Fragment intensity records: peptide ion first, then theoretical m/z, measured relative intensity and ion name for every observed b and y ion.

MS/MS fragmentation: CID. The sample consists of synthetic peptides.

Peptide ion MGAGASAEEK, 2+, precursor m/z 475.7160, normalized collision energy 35
147.113 80 y(1)
189.069 410 b(2)
260.106 430 b(3)
276.155 230 y(2)
317.128 70 b(4)
381.685 120 y(8)++
388.165 380 b(5)
405.198 80 y(3)
410.196 80 y(9)++
476.235 20 y(4)
563.267 829 y(5)
634.304 310 y(6)
675.277 140 b(8)
691.326 849 y(7)
762.363 719 y(8)
804.319 80 b(9)
819.384 999 y(9)

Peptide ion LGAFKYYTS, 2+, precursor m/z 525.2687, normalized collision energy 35
171.113 200 b(2)
207.098 210 y(2)
242.150 230 b(3)
340.692 10 b(6)++
370.161 70 y(3)
389.218 310 b(4)
404.697 70 y(6)++
422.224 100 b(7)++
440.216 300 y(7)++
468.727 90 y(8)++
472.747 609 b(8)++
517.313 999 b(5)
533.224 40 y(4)
661.319 470 y(5)
680.377 200 b(6)
808.388 629 y(6)
843.440 759 b(7)
879.425 569 y(7)
936.446 420 y(8)
944.488 979 b(8)

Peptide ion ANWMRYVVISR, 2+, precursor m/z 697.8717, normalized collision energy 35
262.151 103 y(2)
372.167 206 b(3)
375.235 220 y(3)
411.689 44 b(6)++
446.772 132 y(7)++
461.224 59 b(7)++
474.303 382 y(4)
503.207 44 b(4)
510.758 44 b(8)++
512.292 118 y(8)++
567.300 59 b(9)++
573.372 382 y(5)
605.332 250 y(9)++
610.816 29 b(10)++
659.308 309 b(5)
662.353 132 y(10)++
736.435 999 y(6)
822.372 103 b(6)
892.536 29 y(7)
921.440 397 b(7)
1020.508 896 b(8)
1133.592 632 b(9)
1220.625 529 b(10)

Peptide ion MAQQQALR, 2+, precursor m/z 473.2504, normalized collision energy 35
175.119 460 y(1)
203.085 210 b(2)
244.153 90 y(4)++
288.203 380 y(2)
308.182 20 y(5)++
331.143 270 b(3)
359.240 480 y(3)
372.212 999 y(6)++
407.730 410 y(7)++
459.202 240 b(4)
487.299 549 y(4)
587.261 190 b(5)
615.357 849 y(5)
658.298 190 b(6)
743.416 669 y(6)
771.382 300 b(7)
814.453 260 y(7)

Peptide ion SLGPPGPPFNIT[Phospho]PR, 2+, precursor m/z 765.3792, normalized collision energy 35
258.145 20 b(3)
272.172 290 y(2)
355.198 70 b(4)
452.250 10 b(5)
453.186 110 y(3)
462.721 20 y(7)++
509.272 90 b(6)
511.247 60 y(8)++
539.758 30 y(9)++
566.270 70 y(4)
588.284 110 y(10)++
606.325 60 b(7)
636.810 779 y(11)++
665.321 999 y(12)++
680.313 60 y(5)
703.377 40 b(8)
721.863 90 y(13)++
827.381 30 y(6)
850.446 50 b(9)
924.434 60 y(7)
964.489 50 b(10)
1021.487 160 y(8)
1077.573 120 b(11)
1078.508 100 y(9)
1175.561 120 y(10)
1258.587 20 b(12)
1355.640 30 b(13)

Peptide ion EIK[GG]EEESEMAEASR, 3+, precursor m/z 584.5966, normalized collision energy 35
175.119 40 y(1)
231.619 10 y(4)++
243.134 50 b(2)
262.151 180 y(2)
267.138 50 y(5)++
332.658 180 y(6)++
333.188 430 y(3)
372.182 30 b(5)++
397.179 40 y(7)++
440.695 120 y(8)++
462.231 989 y(4)
480.219 20 b(7)++
485.272 40 b(3)
505.216 20 y(9)++
533.268 999 y(5)
544.741 110 b(8)++
569.738 90 y(10)++
610.261 170 b(9)++
614.314 30 b(4)
634.259 60 y(11)++
645.780 250 b(10)++
664.308 569 y(6)
710.301 100 b(11)++
743.357 20 b(5)
745.819 140 b(12)++
755.328 270 y(12)++
789.335 70 b(13)++
793.351 80 y(7)
811.870 20 y(13)++
872.400 20 b(6)
880.383 60 y(8)
959.432 20 b(7)
1088.474 40 b(8)

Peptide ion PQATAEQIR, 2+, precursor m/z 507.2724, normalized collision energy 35
175.119 40 y(1)
226.119 350 b(2)
288.203 30 y(2)
297.156 150 b(3)
359.198 20 y(6)++
394.717 10 y(7)++
398.203 50 b(4)
416.262 100 y(3)
458.746 30 y(8)++
469.241 30 b(5)
545.304 130 y(4)
598.283 30 b(6)
616.341 170 y(5)
717.389 360 y(6)
726.342 20 b(7)
788.426 999 y(7)
839.426 30 b(8)
916.485 90 y(8)

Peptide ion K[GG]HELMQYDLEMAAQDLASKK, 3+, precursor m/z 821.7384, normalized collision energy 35
273.684 20 y(5)++
275.208 30 y(2)
311.669 10 b(4)++
331.198 30 y(6)++
362.240 150 y(3)
377.189 50 b(5)++
380.204 300 b(2)
395.227 10 y(7)++
430.745 90 y(8)++
433.277 140 y(4)
441.219 140 b(6)++
466.264 100 y(9)++
509.247 240 b(3)
522.750 70 b(7)++
531.784 260 y(10)++
546.361 400 y(5)
580.264 260 b(8)++
596.306 90 y(11)++
622.331 210 b(4)
636.806 430 b(9)++
652.848 360 y(12)++
661.388 569 y(6)
701.327 699 b(10)++
710.361 110 y(13)++
753.371 280 b(5)
766.847 569 b(11)++
789.446 609 y(7)
791.893 310 y(14)++
802.366 759 b(12)++
837.884 120 b(13)++
855.922 130 y(15)++
860.484 969 y(8)
881.430 220 b(6)
921.442 280 y(16)++
931.521 999 y(9)
959.427 350 b(15)++
977.984 220 y(17)++
1015.969 90 b(16)++
1042.506 440 y(18)++
1044.493 280 b(7)
1051.488 270 b(17)++
1062.561 689 y(10)
1095.004 140 b(18)++
1111.035 170 y(19)++
1159.051 90 b(19)++
1159.520 430 b(8)
1191.604 280 y(11)
1272.604 130 b(9)
1304.688 130 y(12)
1401.647 160 b(10)
1419.715 70 y(13)
1532.687 50 b(11)
1582.778 20 y(14)
1603.724 60 b(12)
1674.761 10 b(13)

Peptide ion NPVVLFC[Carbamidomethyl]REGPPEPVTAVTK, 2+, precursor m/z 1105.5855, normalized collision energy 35
311.171 20 b(3)
347.229 20 y(3)
410.240 100 b(4)
418.266 50 y(4)
519.314 160 y(5)
523.324 110 b(5)
548.306 20 y(11)++
612.827 10 y(12)++
618.382 20 y(6)
635.324 20 b(11)++
670.392 40 b(6)
683.850 20 b(12)++
690.878 40 y(13)++
715.435 440 y(7)
748.372 60 b(13)++
770.893 50 y(14)++
830.423 70 b(7)
844.477 100 y(8)
846.432 70 b(15)++
896.956 80 b(16)++
900.969 70 y(16)++
932.475 60 b(17)++
941.530 90 y(9)
950.503 130 y(17)++
982.009 60 b(18)++
986.524 200 b(8)
1000.038 140 y(18)++
1032.533 70 b(19)++
1038.583 659 y(10)
1048.564 220 y(19)++
1095.604 260 y(11)
1115.567 300 b(9)
1172.588 999 b(10)
1224.647 70 y(12)
1269.641 90 b(11)
1366.694 30 b(12)
1380.748 150 y(13)
1495.736 909 b(13)
1540.779 200 y(14)
1592.789 10 b(14)
1687.847 180 y(15)
1691.857 220 b(15)
1792.905 80 b(16)
1800.931 190 y(16)
1863.942 90 b(17)
1900.000 100 y(17)
1963.011 70 b(18)

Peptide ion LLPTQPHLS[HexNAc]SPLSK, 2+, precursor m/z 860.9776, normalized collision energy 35
444.282 40 y(4)
531.314 30 y(5)
536.288 20 y(8)++
553.334 210 b(5)
648.843 20 y(10)++
699.367 10 y(11)++
744.409 10 b(12)++
747.894 999 y(12)++
787.446 30 b(7)
804.436 30 y(13)++
821.425 40 y(6)
900.530 40 b(8)
934.509 10 y(7)
1168.621 220 y(9)
1190.642 20 b(9)
1494.780 50 y(12)

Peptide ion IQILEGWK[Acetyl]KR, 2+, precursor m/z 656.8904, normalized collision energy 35
242.150 450 b(2)
303.214 60 y(2)
355.234 350 b(3)
358.714 30 y(5)++
423.235 70 y(6)++
468.318 110 b(4)
473.319 170 y(3)
479.777 170 y(7)++
536.319 799 y(8)++
569.835 40 b(9)++
597.361 100 b(5)
600.348 300 y(9)++
716.420 999 y(5)
840.461 40 b(7)
845.463 819 y(6)
958.547 899 y(7)
1010.567 70 b(8)
1071.631 839 y(8)
1138.662 30 b(9)